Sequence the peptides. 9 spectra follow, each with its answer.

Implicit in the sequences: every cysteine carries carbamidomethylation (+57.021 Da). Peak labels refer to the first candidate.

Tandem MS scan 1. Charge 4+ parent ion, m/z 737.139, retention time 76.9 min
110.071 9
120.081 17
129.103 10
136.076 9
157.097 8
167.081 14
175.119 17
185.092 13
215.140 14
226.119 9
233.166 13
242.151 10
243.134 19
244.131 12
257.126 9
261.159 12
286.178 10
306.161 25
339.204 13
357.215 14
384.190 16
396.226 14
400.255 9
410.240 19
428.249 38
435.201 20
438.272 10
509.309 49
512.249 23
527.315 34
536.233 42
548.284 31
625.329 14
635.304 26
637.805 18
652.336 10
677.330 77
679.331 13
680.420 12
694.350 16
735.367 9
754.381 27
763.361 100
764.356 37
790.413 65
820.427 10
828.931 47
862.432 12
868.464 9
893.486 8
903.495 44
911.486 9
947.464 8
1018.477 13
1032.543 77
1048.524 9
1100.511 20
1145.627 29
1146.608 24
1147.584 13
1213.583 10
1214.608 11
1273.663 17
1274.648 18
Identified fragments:
mz,ion
175.119,y1
306.161,y2
435.201,y3
548.284,y4
677.330,y5
790.413,y6
903.495,y7
1032.543,y8
1145.627,y9
1273.663,y10
828.931,y14^2
244.131,b3
357.215,b4
428.249,b5
527.315,b6
820.427,y14-17^2
226.119,b3-18
339.204,b4-18
410.240,b5-18
509.309,b6-18
400.255,a5
157.097,internal-PS-28
167.081,internal-PS-18
185.092,internal-PS
215.140,internal-TL
242.151,internal-QL
243.134,internal-LE
257.126,internal-QQ
286.178,internal-ATL
384.190,internal-QPSA
512.249,internal-PSAQQ
536.233,internal-PPPED
625.329,internal-PSAQQL
635.304,internal-PPPEDV
Suggested sequence: AATLAVPPPEDVQPSAQQLELLELEMR
Assignment confidence: 99%
PTMs: none | Explained intensity: 64%

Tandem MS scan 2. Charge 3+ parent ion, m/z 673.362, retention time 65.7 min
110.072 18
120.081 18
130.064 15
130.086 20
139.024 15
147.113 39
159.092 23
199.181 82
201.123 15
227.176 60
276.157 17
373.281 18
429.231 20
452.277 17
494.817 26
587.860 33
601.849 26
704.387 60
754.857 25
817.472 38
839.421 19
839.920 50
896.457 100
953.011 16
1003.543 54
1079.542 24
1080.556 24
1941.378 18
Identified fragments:
mz,ion
147.113,y1
373.281,y3
1079.542,y9
754.857,y12^2
839.920,y14^2
896.457,y15^2
953.011,y16^2
227.176,b2
130.086,y1-17
199.181,a2
110.072,imm. H
159.092,imm. W
Suggested sequence: LLLGIYEHGYGNWELIK
Assignment confidence: 90%
PTMs: none | Explained intensity: 53%

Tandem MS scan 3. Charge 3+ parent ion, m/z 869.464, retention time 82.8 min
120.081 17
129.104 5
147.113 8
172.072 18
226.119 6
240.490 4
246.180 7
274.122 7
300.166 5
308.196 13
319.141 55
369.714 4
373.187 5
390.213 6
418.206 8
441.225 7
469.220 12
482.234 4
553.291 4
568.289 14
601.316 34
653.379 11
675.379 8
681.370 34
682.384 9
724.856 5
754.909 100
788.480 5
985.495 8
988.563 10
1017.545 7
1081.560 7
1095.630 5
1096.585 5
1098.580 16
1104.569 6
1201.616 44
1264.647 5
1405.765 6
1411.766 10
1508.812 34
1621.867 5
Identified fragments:
mz,ion
147.113,y1
246.180,y2
675.379,y6
788.480,y7
1017.545,y9
1104.569,y10
1201.616,y11
601.316,y11^2
1411.766,y13
1508.812,y14
754.909,y14^2
1621.867,y15
172.072,b2
319.141,b3
418.206,b4
985.495,b9
1098.580,b10
1405.765,b13
129.104,y1-18
1081.560,b10-17
390.213,a4
226.119,internal-PQ
308.196,internal-LPP
469.220,internal-PQGW
568.289,internal-PQGWV
681.370,internal-PQGWVL
120.081,imm. F
Suggested sequence: GNFVPQGWVLPPLPSNDIWATAVK
Assignment confidence: 99%
PTMs: none | Explained intensity: 85%

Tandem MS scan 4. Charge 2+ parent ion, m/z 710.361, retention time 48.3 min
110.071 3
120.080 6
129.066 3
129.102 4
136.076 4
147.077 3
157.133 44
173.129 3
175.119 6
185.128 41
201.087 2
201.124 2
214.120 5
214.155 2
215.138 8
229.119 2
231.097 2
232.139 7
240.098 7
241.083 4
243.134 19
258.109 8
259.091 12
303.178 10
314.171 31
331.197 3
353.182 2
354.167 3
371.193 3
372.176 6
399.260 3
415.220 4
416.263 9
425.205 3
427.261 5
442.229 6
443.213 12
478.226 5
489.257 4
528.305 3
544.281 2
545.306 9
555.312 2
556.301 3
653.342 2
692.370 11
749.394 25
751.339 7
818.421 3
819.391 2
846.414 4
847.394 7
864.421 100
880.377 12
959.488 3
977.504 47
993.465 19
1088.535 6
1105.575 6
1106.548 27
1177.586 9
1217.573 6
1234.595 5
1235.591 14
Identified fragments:
mz,ion
175.119,y1
478.226,y4
751.339,y6
880.377,y7
993.465,y8
1106.548,y9
1177.586,y10
243.134,b2
314.171,b3
1088.535,y9-18
215.138,a2
Suggested sequence: IEAILECLSSER
Assignment confidence: 99%
PTMs: only the fixed ones | Explained intensity: 23%

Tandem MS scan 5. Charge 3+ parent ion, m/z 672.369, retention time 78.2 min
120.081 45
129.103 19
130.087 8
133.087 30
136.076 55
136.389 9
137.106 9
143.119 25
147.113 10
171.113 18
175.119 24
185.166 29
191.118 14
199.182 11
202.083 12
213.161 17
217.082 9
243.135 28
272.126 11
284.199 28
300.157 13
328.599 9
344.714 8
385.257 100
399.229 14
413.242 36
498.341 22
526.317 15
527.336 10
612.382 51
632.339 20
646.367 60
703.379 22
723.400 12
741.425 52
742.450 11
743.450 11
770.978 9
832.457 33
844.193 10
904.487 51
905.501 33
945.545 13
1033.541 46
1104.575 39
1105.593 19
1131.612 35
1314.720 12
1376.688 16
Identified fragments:
mz,ion
175.119,y1
385.257,y3
498.341,y4
612.382,y5
741.425,y6
904.487,y7
1033.541,y8
1104.575,y9
1376.688,y12
171.113,b2
284.199,b3
413.242,b4
526.317,b5
143.119,a2
202.083,internal-SN
243.135,internal-IE
272.126,internal-AAE
136.076,imm. Y
Suggested sequence: GLIEIISNAAEYENIPIR
Assignment confidence: 90%
PTMs: none | Explained intensity: 53%

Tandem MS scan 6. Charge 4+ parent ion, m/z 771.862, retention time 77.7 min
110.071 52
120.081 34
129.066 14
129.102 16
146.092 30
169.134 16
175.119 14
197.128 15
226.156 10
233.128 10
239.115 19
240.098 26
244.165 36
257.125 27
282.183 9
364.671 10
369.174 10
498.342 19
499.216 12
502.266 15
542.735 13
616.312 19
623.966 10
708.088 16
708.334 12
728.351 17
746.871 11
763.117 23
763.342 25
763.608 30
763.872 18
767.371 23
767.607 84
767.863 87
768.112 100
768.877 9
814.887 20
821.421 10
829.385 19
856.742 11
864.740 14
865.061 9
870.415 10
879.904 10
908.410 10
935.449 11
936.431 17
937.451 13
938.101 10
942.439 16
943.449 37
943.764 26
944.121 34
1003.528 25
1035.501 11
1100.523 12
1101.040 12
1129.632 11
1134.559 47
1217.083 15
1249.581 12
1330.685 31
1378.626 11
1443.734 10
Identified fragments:
mz,ion
244.165,y2
728.351,y6
364.671,y6^2
829.385,y7
1249.581,y10
1378.626,y11
814.887,y13^2
935.449,y15^2
623.966,y15^3
1035.501,y17^2
856.742,y21^3
943.449,y23^3
257.125,b2
870.415,b21^3
129.102,y1-18
226.156,y2-18
239.115,b2-18
240.098,b2-17
369.174,b6-18^2
499.216,b8-18^2
542.735,b9-18^2
767.371,parent-18^4
767.607,parent-17^4
110.071,imm. H
120.081,imm. F
767.863,parent-17^4 isotope
768.112,parent-17^4 2nd isotope
Suggested sequence: QQPYHTMESILQHLEFCITHDMTPK
Assignment confidence: 90%
PTMs: only the fixed ones | Explained intensity: 53%

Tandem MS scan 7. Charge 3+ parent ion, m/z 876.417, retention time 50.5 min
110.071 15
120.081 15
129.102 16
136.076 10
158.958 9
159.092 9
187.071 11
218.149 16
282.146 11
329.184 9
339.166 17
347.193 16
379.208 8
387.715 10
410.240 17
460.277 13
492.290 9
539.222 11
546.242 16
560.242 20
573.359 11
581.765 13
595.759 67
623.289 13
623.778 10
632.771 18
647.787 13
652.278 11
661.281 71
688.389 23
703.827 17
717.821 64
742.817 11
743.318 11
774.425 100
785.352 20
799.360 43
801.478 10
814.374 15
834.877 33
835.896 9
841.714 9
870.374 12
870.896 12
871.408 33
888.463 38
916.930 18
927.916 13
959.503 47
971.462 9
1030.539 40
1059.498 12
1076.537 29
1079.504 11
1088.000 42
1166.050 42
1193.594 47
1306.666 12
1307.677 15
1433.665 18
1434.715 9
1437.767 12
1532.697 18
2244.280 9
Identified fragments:
mz,ion
379.208,y3
492.290,y4
774.425,y7
387.715,y7^2
888.463,y8
959.503,y9
1030.539,y10
1193.594,y11
560.242,b10^2
595.759,b11^2
661.281,b12^2
717.821,b13^2
799.360,b14^2
834.877,b15^2
652.278,b12-18^2
110.071,imm. H
120.081,imm. F
136.076,imm. Y
159.092,imm. W
Suggested sequence: LGPGWSHSCHAMLYAANPGQLFGR
Assignment confidence: 90%
PTMs: only the fixed ones | Explained intensity: 49%

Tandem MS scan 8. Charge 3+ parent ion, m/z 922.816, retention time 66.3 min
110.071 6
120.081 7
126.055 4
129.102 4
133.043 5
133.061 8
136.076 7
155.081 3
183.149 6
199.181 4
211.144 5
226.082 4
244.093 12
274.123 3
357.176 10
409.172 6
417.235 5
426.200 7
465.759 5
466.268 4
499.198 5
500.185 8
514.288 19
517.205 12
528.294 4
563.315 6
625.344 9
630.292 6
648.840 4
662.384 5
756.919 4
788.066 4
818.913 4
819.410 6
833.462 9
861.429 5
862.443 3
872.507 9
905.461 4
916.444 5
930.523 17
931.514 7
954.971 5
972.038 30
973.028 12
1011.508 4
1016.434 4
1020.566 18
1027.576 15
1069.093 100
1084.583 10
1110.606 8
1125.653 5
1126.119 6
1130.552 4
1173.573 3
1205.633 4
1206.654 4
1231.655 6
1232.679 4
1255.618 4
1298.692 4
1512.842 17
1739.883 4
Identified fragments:
mz,ion
833.462,y8
417.235,y8^2
930.523,y9
465.759,y9^2
1027.576,y10
514.288,y10^2
1084.583,y11
1231.655,y12
1512.842,y15
756.919,y15^2
972.038,y19^2
1020.566,y20^2
1069.093,y21^2
1125.653,y22^2
1205.633,y23^2
244.093,b2
357.176,b3
517.205,b4
630.292,b5
1739.883,b16
226.082,b2-18
499.198,b4-18
500.185,b4-17
861.429,b16-18^2
155.081,internal-GP
183.149,internal-LP-28
211.144,internal-LP
274.123,internal-LC
528.294,internal-PPPHV
625.344,internal-PPPPHV
110.071,imm. H
120.081,imm. F
133.043,imm. C(cam)
Suggested sequence: QDLCLPPPPHVPLAFGPPPPQAPAPR
Assignment confidence: 90%
PTMs: only the fixed ones | Explained intensity: 70%

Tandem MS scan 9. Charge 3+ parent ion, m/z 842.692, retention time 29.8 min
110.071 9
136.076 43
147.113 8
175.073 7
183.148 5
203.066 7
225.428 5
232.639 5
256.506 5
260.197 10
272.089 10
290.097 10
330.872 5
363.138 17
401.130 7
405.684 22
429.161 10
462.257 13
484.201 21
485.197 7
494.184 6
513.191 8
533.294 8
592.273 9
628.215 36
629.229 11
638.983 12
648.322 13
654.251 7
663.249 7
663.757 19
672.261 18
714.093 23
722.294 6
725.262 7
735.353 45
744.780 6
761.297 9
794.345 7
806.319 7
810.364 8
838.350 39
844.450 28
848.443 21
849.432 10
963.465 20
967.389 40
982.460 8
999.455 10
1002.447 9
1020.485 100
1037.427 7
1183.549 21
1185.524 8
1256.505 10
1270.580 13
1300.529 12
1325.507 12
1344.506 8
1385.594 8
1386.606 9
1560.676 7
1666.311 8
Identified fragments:
mz,ion
147.113,y1
260.197,y2
462.257,y4
533.294,y5
648.322,y6
735.353,y7
848.443,y8
963.465,y9
1020.485,y10
1183.549,y11
592.273,y11^2
1270.580,y12
1385.594,y13
513.191,b4
628.215,b5
725.262,b6
363.138,b6^2
838.350,b7
967.389,b8
484.201,b8^2
672.261,b12^2
1325.507,b12-18
175.073,internal-SS
203.066,internal-SD
272.089,internal-SSD-18
290.097,internal-SSD
110.071,imm. H
136.076,imm. Y
1386.606,y13 isotope
Suggested sequence: CSHQDPIESSDSYGDLSDASDLK
Assignment confidence: 99%
PTMs: only the fixed ones | Explained intensity: 64%

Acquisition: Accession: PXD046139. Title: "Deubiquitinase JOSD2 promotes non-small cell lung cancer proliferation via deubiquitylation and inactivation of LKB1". Derived from Homo sapiens. The study asks how the deubiquitinase JOSD2 promotes non-small cell lung cancer growth, and it identifies LKB1 as a substrate whose kinase activity JOSD2 suppresses. Experimental condition: material: cell lysate affinity pull-down. The protease used was trypsin. Instrument: Q Exactive Plus, HCD.